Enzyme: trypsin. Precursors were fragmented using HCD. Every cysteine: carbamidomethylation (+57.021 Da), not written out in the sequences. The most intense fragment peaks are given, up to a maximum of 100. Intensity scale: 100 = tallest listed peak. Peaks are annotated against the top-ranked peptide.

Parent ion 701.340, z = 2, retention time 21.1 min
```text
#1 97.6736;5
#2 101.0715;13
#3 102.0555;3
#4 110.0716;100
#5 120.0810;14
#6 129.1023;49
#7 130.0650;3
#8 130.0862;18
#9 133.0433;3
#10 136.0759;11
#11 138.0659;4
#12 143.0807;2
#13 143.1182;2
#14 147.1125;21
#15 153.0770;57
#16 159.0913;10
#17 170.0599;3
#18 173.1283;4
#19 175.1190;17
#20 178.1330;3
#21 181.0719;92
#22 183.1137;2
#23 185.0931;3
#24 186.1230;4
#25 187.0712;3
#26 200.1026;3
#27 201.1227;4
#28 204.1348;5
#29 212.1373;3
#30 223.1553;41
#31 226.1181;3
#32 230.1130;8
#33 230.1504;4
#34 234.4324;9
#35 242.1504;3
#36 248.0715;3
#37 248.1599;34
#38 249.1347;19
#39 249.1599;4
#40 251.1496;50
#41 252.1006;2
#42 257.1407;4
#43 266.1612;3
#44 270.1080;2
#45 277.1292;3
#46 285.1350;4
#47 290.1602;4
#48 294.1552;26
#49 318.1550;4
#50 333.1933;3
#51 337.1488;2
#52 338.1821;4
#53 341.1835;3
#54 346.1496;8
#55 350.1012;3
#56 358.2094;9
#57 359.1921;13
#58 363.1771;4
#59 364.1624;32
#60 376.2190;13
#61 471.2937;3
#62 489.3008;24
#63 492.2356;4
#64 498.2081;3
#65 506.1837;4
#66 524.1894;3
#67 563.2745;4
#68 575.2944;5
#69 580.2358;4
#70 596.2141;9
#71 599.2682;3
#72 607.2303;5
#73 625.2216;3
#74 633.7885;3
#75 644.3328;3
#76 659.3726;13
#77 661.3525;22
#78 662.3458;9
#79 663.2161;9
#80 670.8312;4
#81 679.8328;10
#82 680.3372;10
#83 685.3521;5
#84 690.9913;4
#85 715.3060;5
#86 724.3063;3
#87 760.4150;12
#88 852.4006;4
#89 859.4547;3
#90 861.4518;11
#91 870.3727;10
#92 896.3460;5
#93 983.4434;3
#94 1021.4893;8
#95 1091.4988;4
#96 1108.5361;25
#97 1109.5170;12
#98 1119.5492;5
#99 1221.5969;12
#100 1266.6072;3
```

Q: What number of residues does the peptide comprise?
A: Length: 12 residues.

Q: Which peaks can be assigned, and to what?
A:
m/z 147.1125: y1 +K
m/z 248.1599: y2 +T
m/z 376.2190: y3 +Q
m/z 489.3008: y4 +L
m/z 661.3525: y6 +GD
m/z 760.4150: y7 +V
m/z 861.4518: y8 +T
m/z 1021.4893: y9 +C
m/z 1108.5361: y10 +S
m/z 1221.5969: y11 +L
m/z 181.0719: b1 +[Carbamyl]-H
m/z 294.1552: b2 +L
m/z 129.1023: y1-H2O
m/z 130.0862: y1-NH3
m/z 230.1504: y2-H2O
m/z 358.2094: y3-H2O
m/z 359.1921: y3-NH3
m/z 471.2937: y4-H2O
m/z 644.3328: y6-NH3
m/z 1091.4988: y10-NH3
m/z 363.1771: b3-H2O
m/z 153.0770: a1
m/z 266.1612: a2
m/z 173.1283: int LS-CO
m/z 183.1137: int LS-H2O
m/z 201.1227: int LS
m/z 230.1130: int QT
m/z 242.1504: int LQ
m/z 248.0715: int SC
m/z 101.0715: imm(Q)
m/z 110.0716: imm(H)
m/z 133.0433: imm(C(cam))

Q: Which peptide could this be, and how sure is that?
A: [Carbamyl]-HLSCTVGDLQTK
Assignment confidence: very strong, 99%
Close rivals: -

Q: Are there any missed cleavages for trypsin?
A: Zero missed sites.